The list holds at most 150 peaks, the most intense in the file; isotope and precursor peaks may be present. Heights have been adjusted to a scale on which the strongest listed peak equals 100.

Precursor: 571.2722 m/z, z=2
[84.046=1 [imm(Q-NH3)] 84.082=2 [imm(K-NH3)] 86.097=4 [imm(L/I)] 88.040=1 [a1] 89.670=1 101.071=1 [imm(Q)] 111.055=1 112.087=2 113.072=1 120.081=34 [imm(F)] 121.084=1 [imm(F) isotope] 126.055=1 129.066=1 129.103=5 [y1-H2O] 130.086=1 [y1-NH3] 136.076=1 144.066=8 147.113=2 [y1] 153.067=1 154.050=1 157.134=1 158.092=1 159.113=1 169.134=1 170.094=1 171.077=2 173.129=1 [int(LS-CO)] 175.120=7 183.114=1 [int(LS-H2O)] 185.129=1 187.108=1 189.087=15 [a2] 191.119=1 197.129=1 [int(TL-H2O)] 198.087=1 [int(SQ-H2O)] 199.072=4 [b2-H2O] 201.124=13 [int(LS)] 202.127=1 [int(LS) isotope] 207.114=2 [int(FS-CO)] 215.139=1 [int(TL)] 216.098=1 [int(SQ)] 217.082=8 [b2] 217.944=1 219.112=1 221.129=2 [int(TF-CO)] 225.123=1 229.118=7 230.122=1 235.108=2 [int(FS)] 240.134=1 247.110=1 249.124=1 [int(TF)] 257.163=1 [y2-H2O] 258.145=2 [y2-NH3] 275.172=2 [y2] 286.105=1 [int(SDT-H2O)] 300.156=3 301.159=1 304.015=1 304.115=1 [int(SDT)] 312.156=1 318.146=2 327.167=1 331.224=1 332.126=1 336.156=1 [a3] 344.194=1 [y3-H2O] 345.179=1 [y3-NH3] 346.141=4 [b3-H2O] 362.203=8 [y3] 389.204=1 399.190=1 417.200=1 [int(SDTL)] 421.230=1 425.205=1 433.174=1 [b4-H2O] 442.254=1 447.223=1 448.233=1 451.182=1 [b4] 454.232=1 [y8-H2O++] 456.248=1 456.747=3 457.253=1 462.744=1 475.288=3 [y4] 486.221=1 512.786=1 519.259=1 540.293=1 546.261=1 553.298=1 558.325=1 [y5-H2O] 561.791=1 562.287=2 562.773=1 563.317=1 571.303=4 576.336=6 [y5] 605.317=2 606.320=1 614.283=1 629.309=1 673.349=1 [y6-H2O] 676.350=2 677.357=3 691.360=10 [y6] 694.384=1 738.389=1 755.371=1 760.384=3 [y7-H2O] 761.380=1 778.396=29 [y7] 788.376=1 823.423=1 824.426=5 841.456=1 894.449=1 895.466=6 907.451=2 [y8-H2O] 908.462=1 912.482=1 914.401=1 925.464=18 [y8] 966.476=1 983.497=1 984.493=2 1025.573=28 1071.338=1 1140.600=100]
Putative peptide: DTFSDTLSQK
Match probability: 0.99
Could also be: none
PTMs: none | Elemental formula: C48H76N12O20 | Error: -0.0 ppm | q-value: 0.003 | Protein match: SLIT-ROBO Rho GTPase-activating protein 1 (SRGAP1, Q7Z6B7) | Taxon: Homo sapiens

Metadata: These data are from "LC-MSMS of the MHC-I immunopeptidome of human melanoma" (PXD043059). organism=Homo sapiens. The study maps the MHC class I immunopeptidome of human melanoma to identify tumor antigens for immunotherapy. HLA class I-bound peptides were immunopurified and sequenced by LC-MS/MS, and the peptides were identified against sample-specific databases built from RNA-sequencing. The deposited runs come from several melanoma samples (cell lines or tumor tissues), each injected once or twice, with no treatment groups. Experimental condition: extract: MHC class I immunoprecipitated peptides. Protease treatment was omitted before the peptides were measured. The instrument in this experiment was orbitrap.